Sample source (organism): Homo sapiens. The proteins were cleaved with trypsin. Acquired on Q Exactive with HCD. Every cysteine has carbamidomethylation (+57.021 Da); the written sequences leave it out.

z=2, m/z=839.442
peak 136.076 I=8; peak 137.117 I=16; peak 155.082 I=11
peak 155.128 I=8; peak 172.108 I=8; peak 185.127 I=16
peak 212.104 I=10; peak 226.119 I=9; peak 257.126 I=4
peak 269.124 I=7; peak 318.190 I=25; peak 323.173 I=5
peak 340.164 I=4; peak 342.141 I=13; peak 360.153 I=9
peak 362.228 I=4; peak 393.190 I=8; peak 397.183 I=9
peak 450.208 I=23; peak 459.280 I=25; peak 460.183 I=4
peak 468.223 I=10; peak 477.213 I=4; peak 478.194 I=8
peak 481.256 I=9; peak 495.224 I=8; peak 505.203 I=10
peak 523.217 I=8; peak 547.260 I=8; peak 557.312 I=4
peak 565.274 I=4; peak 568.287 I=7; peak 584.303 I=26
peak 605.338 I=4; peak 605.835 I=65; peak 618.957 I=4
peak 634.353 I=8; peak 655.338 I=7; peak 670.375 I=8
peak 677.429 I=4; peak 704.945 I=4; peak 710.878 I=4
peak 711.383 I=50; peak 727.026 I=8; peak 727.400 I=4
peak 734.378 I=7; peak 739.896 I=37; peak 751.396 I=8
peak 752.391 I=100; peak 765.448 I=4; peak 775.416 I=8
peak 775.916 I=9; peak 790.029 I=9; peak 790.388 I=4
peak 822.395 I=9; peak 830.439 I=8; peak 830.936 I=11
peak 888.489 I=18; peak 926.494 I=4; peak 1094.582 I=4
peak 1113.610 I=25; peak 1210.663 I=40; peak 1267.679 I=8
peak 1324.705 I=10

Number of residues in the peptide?
It has 18 residues.

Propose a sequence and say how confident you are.
AGAGPGGPPQK(+8.01)PAPSSQR(+10.01)
ID confidence: 0.99

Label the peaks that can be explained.
155.082 [internal GP]; 172.108 [a3]; 185.127 [y1]; 212.104 [internal GPG]; 226.119 [internal PQ]; 257.126 [b4]; 269.124 [internal GPGG]; 323.173 [internal PPQ]; 362.228 [internal PQK(+8.01)]; 393.190 [b6-H2O]; 450.208 [b7-H2O]; 459.280 [internal PPQK(+8.01)]; 468.223 [b7]; 547.260 [b8-H2O]; 557.312 [y10++]; 565.274 [b8]; 584.303 [y5]; 605.835 [y11++]; 634.353 [y12++]; 655.338 [y6]; 711.383 [y14++]; 734.378 [y7-H2O]; 739.896 [y15++]; 752.391 [y7]; 775.416 [y16++]; 775.916 [y16++ iso1]; 790.388 [b10]; 830.439 [parent-H2O++]; 830.936 [parent-NH3++]; 888.489 [y8]; 926.494 [b11]; 1094.582 [b13]; 1113.610 [y10]; 1210.663 [y11]; 1267.679 [y12]; 1324.705 [y13]